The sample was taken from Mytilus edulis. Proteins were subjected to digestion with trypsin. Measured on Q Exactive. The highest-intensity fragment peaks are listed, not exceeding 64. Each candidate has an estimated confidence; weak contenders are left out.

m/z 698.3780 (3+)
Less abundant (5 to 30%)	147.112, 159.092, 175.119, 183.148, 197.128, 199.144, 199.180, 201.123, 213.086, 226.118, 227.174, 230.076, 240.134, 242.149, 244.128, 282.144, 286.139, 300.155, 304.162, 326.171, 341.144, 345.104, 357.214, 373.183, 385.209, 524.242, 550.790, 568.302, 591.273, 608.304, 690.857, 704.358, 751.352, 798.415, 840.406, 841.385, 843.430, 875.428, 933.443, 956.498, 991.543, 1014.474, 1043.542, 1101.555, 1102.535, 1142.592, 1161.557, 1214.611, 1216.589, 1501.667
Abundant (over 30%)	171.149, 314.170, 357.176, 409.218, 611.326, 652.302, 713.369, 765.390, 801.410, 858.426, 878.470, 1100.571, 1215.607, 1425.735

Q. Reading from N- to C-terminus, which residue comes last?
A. Arginine (R)

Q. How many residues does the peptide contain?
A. It has 20 residues.

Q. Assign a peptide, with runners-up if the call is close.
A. VVDALGIPIDGK(cam)GPLGTEER
Probability correct: 0.90

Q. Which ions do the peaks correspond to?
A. 175.12 is y1, 304.16 is y2, 591.27 is y5, 704.36 is y6, 801.41 is y7, 858.43 is y8, 1043.54 is y9, 1100.57 is y10, 550.79 is y10^2, 1215.61 is y11, 608.30 is y11^2, 1425.74 is y13, 713.37 is y13^2, 798.42 is y15^2, 199.14 is b2, 314.17 is b3, 385.21 is b4, 171.15 is a2, 357.21 is a4, 242.15 is int ALG, 286.14 is int VDA, 300.16 is int DAL, 326.17 is int PID, 357.18 is int DALG

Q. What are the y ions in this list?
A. y1, y2, y5, y6, y7, y8, y9, y10, y11, y13 and y15.